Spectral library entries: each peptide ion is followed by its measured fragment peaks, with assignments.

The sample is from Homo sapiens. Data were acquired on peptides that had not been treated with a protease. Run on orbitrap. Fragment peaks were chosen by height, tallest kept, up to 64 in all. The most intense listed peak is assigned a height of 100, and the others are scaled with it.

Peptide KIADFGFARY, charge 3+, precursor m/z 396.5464
84.0791 22
86.0973 9 (immonium L/I)
101.1082 1 (a1)
103.0551 1
112.0875 2 (immonium R-NH3)
115.0868 1
120.0815 100 (immonium F)
129.1028 9
136.0760 7 (immonium Y)
141.1022 1
165.0553 1
175.1198 1
177.1031 7 (internal FG-CO)
182.0815 1 (y1)
197.1651 2
199.1085 2
205.0983 2 (internal FG)
211.1196 5
214.1920 1 (a2)
219.6790 1
228.1462 1 (internal AR)
228.1833 2
235.1444 2
246.1561 9
255.1938 1
256.1769 6
271.2132 1
313.2249 2 (b3)
321.1561 3 (y2-NH3)
323.1401 2
338.1833 3 (y2)
341.2664 9
352.1653 2 (internal FGF)
369.2620 30
382.2457 1
391.1603 1 (internal ADFG)
393.2258 5
400.2577 2 (a4)
409.2204 36 (y3)
428.2514 19 (b4)
450.2478 3
463.2358 2
491.2317 3
508.2573 2
547.3282 1 (a5)
556.2892 18 (y4)
575.3213 2 (b5)
604.3503 2 (a6)
606.2803 1
613.3106 18 (y5)
623.3089 1
632.3398 2 (b6)
719.3571 2
720.3566 5
1187.6194 7 (precursor)
Probability correct: 99%